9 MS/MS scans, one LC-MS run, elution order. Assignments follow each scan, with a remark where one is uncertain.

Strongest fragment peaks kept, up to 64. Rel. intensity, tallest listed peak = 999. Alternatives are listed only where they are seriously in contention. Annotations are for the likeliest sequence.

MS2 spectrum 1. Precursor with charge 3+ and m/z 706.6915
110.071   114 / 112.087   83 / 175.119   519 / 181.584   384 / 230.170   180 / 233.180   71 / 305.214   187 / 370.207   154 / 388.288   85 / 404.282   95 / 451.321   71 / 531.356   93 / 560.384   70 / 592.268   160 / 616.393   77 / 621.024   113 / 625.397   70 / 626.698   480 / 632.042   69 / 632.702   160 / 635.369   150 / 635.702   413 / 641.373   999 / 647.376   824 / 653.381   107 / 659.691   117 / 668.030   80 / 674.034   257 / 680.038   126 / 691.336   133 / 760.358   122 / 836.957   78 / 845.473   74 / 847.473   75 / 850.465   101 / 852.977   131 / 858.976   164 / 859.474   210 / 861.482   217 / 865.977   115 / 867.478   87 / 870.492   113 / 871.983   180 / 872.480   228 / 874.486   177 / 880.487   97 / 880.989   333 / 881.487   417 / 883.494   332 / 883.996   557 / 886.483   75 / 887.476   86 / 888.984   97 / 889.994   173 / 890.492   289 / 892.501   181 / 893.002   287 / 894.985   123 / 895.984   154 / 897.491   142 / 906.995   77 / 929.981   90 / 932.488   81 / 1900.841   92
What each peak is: 112.087 [Imm-R-NH3] | 175.119 [y1+] | 305.214 [whole tag] | 404.282 [b1+] | 531.356 [b4-H3PO4++] | 560.384 [b2+] | 592.268 [y5+] | 674.034 [precursor-H3PO4+++] | 691.336 [y6+] | 760.358 [y7-H3PO4+]
Peptide call: [+304.2071]-VRK[+304.2071]S[+79.9663]TS[+79.9663]VSNSER, probability 80%; else something else, probability 20%
Measured neutral mass: 2117.053 Da

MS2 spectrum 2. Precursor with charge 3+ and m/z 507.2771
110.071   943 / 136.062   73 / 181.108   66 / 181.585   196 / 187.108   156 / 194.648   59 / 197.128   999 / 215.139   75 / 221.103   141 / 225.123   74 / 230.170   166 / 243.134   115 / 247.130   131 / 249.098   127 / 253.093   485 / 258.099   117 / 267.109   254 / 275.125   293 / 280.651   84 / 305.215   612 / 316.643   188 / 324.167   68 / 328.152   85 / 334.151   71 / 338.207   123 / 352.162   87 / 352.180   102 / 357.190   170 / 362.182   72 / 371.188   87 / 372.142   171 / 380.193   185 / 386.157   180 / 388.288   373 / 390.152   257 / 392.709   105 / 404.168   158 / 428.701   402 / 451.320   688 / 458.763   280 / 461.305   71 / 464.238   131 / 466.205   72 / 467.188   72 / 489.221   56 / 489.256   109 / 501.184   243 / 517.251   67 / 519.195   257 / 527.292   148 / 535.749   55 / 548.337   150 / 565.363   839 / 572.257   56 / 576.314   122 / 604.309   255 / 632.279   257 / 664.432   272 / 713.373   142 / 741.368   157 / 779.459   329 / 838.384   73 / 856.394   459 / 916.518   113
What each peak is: 305.215 [whole tag] | 451.320 [y1+] | 548.337 [y2-NH3+] | 565.363 [y2+] | 664.432 [y3+] | 741.368 [b4+] | 779.459 [y4+] | 838.384 [b5-H2O+] | 856.394 [b5+]
Peptide call: [+304.2071]-TDYGDVNK[+304.2071], probability 35%; else something else, probability 65%
Measured neutral mass: 1518.809 Da

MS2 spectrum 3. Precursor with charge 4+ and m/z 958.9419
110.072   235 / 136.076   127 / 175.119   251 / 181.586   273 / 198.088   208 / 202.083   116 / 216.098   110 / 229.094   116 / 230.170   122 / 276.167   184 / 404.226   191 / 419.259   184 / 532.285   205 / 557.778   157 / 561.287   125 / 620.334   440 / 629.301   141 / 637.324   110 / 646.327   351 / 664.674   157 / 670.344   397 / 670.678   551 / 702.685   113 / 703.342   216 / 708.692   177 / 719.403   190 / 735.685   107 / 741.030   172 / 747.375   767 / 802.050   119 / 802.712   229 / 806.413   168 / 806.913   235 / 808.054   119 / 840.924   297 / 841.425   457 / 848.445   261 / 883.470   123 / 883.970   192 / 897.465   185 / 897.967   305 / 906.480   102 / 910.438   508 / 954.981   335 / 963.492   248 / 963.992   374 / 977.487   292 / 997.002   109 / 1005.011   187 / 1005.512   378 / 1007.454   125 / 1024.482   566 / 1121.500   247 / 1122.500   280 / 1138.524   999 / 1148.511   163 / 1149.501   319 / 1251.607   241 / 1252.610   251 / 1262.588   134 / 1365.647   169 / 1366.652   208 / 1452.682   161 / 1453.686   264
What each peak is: none
Peptide call: no reliable match
Measured neutral mass: 3831.738 Da

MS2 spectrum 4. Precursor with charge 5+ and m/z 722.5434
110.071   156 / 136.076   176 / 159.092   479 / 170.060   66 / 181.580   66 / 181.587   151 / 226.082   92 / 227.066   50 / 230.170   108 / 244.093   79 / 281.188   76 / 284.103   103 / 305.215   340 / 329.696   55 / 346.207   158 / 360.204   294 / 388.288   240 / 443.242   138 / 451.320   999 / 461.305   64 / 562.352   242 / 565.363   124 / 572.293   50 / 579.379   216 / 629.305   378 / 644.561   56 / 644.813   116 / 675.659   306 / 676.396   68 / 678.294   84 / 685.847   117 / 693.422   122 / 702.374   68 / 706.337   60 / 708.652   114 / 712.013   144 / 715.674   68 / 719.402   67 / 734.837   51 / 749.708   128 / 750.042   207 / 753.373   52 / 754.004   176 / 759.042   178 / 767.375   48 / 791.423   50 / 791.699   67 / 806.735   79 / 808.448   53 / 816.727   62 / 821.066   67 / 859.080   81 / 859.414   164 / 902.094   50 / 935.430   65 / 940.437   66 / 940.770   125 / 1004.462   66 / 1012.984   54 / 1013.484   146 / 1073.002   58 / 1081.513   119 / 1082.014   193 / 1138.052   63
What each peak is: none
Peptide call: not identified
Measured neutral mass: 3607.681 Da

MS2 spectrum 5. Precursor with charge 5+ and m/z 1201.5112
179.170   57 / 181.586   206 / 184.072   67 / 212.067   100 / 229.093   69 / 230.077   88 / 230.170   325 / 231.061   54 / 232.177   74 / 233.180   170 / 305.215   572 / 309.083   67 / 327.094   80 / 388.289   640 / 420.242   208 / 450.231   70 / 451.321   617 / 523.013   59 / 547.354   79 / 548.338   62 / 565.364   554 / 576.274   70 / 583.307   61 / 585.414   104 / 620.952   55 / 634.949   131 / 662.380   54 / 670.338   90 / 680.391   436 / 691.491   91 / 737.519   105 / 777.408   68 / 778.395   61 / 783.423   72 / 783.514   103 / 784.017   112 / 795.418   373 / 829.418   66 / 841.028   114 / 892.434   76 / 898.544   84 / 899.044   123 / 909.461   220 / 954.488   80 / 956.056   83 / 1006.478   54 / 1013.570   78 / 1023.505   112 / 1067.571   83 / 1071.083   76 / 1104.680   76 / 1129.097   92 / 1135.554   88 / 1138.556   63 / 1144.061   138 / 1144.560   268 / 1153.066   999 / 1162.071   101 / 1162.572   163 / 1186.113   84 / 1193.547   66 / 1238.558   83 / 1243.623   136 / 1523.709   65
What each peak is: none
Peptide call: unknown
Measured neutral mass: 6002.520 Da

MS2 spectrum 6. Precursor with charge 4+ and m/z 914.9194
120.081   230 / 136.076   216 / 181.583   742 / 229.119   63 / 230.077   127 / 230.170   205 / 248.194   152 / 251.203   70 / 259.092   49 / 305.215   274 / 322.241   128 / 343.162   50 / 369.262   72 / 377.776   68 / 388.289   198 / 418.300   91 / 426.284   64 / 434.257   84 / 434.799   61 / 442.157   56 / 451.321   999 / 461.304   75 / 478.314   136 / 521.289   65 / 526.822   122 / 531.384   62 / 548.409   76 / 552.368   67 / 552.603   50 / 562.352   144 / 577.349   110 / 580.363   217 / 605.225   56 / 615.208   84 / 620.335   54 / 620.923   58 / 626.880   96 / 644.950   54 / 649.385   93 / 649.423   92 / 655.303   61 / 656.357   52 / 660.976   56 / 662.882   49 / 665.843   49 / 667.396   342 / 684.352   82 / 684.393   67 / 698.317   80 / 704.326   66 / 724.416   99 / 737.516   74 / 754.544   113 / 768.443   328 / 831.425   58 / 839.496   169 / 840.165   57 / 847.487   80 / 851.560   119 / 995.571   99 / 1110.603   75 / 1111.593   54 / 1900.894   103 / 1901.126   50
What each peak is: none
Peptide call: no reliable match
Measured neutral mass: 3655.648 Da

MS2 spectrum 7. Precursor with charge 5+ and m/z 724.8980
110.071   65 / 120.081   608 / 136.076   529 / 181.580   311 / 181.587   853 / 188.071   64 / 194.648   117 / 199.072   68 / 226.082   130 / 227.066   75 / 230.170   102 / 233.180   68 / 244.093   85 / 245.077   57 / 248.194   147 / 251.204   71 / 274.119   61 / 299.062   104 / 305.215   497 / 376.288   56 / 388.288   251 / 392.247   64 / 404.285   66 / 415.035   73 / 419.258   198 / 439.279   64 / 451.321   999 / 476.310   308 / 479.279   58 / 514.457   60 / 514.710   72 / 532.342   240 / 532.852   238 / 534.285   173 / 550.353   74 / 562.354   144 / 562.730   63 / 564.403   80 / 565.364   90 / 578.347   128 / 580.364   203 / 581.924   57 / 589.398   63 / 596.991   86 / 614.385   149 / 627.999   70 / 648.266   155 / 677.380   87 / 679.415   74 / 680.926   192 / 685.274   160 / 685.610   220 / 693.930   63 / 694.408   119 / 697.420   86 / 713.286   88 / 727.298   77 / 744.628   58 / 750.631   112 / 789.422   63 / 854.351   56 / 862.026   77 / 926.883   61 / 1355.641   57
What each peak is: none
Peptide call: unidentified
Measured neutral mass: 3619.454 Da

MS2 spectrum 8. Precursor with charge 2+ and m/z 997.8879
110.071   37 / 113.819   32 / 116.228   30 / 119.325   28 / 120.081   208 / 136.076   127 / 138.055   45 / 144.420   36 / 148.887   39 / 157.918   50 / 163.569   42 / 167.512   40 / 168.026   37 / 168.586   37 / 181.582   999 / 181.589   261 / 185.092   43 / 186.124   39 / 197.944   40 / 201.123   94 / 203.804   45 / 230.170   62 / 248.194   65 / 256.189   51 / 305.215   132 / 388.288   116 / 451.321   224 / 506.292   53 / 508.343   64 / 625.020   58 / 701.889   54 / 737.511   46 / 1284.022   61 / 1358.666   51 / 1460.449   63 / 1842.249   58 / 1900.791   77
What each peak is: none
Peptide call: none found
Measured neutral mass: 1993.761 Da

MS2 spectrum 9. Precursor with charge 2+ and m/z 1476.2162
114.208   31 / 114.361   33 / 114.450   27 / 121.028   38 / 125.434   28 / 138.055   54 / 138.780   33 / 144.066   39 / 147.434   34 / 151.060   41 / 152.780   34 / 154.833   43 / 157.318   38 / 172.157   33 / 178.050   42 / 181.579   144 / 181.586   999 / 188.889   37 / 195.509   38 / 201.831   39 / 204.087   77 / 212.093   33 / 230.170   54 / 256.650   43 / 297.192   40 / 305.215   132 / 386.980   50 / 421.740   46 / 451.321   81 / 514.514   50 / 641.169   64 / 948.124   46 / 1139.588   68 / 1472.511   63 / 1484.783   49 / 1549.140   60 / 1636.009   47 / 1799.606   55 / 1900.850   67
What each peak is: none
Peptide call: no peptide assigned
Measured neutral mass: 2950.418 Da

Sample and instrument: Source organism: Plasmodium falciparum 3D7. Experimental condition: strain: 3D7; material: schizonts; treatment: compound 2 for 2 h then washout for 15 min; extract: phosphopeptides (SMOAC TiO2 and Fe-NTA), high pH reversed-phase fraction; tmt mix: PKG-GFP control, pkg T695A and pkg T695E lines (rapamycin treated), 3 biological x 2 technical replicates; fraction: 4. Cleaved with trypsin. How were the spectra acquired? On Orbitrap Eclipse, using HCD.